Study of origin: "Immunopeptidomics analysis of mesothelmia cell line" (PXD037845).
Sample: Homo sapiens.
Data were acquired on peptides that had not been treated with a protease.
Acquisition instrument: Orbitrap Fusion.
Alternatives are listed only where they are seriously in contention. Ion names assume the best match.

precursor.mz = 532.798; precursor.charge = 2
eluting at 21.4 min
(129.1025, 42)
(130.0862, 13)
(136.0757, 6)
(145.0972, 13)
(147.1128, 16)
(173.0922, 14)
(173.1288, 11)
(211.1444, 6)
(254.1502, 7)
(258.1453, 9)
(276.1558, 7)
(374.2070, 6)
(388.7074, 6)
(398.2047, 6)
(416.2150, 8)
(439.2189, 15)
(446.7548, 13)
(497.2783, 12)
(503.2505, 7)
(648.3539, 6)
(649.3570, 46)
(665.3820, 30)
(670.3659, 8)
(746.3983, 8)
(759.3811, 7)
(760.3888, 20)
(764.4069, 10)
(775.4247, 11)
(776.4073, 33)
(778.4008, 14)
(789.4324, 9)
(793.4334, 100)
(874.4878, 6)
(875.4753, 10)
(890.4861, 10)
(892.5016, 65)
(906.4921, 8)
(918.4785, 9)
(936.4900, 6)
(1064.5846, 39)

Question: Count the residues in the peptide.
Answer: 9 amino acid residues.

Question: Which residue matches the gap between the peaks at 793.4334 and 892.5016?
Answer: The gap comes to 99.0682. The residue that fits is valine (V), residue mass 99.0684.

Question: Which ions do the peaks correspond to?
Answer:
| m/z | ion |
|---|---|
| 147.11 | y1+ |
| 793.43 | y6+ |
| 892.50 | y7+ |
| 446.75 | y7++ |
| 497.28 | y8++ |
| 173.09 | b2+ |
| 670.37 | b6+ |
| 918.48 | b8+ |
| 129.10 | y1-H2O+ |
| 130.09 | y1-NH3+ |
| 648.35 | y5-NH3+ |
| 775.42 | y6-H2O+ |
| 776.41 | y6-NH3+ |
| 388.71 | y6-NH3++ |
| 874.49 | y7-H2O+ |
| 875.48 | y7-NH3+ |
| 254.15 | b3-H2O+ |
| 145.10 | a2+ |
| 890.49 | a8+ |
| 1064.58 | parent+ |

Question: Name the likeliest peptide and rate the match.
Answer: {"ATVQNRFTK": 0.99}
Probable second peptide in the scan: GTKEPLYEK, 2+, precursor 532.79. Ions: y2+ 276.16, b4+ 416.22, y3+ 439.22, y5+ 649.36, y6+ 778.40, y7+ 906.49